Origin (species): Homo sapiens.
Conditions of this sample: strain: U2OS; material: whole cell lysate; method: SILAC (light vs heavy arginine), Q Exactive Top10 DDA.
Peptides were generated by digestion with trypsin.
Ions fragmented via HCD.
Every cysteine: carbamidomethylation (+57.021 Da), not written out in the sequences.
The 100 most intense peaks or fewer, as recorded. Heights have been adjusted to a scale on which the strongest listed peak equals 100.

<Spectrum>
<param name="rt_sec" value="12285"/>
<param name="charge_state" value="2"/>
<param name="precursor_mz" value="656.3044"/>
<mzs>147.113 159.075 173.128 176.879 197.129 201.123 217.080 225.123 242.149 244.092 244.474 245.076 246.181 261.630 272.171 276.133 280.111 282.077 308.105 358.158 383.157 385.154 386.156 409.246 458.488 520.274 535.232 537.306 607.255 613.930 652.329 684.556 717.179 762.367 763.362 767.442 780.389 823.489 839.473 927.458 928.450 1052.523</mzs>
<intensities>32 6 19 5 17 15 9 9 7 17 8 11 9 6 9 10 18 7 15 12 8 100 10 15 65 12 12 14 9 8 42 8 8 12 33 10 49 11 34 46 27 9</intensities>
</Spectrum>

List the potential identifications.
[-17.0265]-QLCFQDQYVK 99%

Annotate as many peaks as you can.
385.154 -> b3, 780.389 -> y6, 927.458 -> y7, 652.329 -> y5, 763.362 -> y6-NH3, 147.113 -> y1, 280.111 -> CF-CO internal, 244.092 -> QD internal, 197.129 -> a2, 409.246 -> y3, 308.105 -> CF internal, 537.306 -> y4, 520.274 -> y4-NH3, 276.133 -> FQ internal, 386.156 -> b3 isotope, 225.123 -> b2, 246.181 -> y2

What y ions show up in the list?
y1, y2, y3, y4, y5, y6 and y7.

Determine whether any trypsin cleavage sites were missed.
Missed sites: 0.

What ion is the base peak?
The identity of the m/z 385.154 peak is b3: the first 3 residues (QLC), charge 1+.